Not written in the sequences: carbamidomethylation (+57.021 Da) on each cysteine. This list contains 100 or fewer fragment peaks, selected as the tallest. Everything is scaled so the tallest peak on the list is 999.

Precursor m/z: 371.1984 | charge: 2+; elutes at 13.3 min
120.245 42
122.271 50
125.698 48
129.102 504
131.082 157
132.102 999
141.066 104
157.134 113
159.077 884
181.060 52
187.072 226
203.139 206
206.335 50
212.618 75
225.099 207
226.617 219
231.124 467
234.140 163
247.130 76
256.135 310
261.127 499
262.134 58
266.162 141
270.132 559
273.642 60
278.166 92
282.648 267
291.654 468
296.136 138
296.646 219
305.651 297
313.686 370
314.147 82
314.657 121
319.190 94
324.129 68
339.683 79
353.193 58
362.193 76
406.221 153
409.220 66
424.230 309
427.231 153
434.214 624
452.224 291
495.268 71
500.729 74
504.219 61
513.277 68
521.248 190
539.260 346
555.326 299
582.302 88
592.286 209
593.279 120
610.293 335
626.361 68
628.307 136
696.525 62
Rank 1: DAKHSAI [confident]
PTMs: none
Elemental formula: C31H52N10O11
Share of listed intensity explained: 66%
Bond coverage: 6 of 6
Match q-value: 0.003
Species: Trichoplusia ni
Precursor neutral mass: 740.382 Da
Order not fixed by the main ion series: none
Marked peaks:
132.102,y1
159.077,a2
187.072,b2
203.139,y2
225.099,internal HS
226.617,b4 2+
261.127,b5-H2O 2+
266.162,internal KH
270.132,b5 2+
278.166,y5 2+
296.136,internal HSA
296.646,b6-H2O 2+
305.651,b6 2+
313.686,y6 2+
353.193,internal KHS
362.193,parent-H2O 2+
409.220,y4-H2O
424.230,a4
427.231,y4
434.214,b4-H2O
452.224,b4
521.248,b5-H2O
539.260,b5
555.326,y5
582.302,a6
592.286,b6-H2O
610.293,b6
626.361,y6

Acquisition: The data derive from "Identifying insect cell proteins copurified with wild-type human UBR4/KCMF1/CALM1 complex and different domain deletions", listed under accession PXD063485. Sampled organism(s): Trichoplusia ni. Recorded for this sample: strain: High Five cells; material: purified recombinant human UBR4/KCMF1/CALM1 complex with copurified insect proteins; extract: HisTrap affinity and size-exclusion purification. The digesting enzyme was Asp-N. Note that the data were acquired on Orbitrap Exploris 480 with HCD fragmentation.